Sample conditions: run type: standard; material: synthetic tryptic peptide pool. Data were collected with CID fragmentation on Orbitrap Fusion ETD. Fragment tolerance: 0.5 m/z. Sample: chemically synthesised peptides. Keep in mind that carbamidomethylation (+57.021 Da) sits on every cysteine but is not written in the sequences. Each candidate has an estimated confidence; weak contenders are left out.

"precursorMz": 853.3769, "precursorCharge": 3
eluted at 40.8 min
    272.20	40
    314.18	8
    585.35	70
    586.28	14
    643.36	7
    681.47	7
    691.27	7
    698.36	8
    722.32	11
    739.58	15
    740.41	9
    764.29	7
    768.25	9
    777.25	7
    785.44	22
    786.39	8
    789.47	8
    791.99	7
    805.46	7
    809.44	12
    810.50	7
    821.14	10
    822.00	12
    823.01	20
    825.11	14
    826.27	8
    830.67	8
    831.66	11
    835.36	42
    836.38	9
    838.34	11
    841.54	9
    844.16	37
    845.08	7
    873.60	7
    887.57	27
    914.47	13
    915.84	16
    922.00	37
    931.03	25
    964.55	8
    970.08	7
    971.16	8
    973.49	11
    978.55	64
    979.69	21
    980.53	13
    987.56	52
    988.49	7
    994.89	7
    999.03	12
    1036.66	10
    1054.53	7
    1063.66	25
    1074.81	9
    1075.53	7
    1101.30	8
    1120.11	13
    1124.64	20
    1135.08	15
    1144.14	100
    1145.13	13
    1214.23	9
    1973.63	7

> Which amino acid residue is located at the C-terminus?
R, that is, arginine.

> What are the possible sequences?
MGMIEEEESDHLGWESLPTDPR
P(correct): 99%

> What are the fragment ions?
y2 (272.20), y5 (585.35), y6 (698.36), y7 (785.44), y8 (914.47), y14++ (805.46), y17++ (999.03), y18++ (1063.66), y19++ (1120.11), y21++ (1214.23), b6 (691.27), b14++ (823.01), b15++ (887.57), b16++ (931.03), b17 (1973.63), b17++ (987.56), b20++ (1144.14), y6-NH3 (681.47), y18-H2O++ (1054.53), b16-H2O++ (922.00), b17-H2O++ (978.55), b20-H2O++ (1135.08), y5 13C (586.28), y7 13C (786.39)

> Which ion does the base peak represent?
m/z: 1144.14 | Ion: b20++ | Description: the first 20 residues (MGMIEEEESDHLGWESLPTD), charge 2+

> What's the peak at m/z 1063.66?
The peak at m/z 1063.66 is y18++: the last 18 residues (EEEESDHLGWESLPTDPR), charge 2+.

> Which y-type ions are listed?
y2, y5, y6, y7, y8, y14, y17, y18, y19 and y21.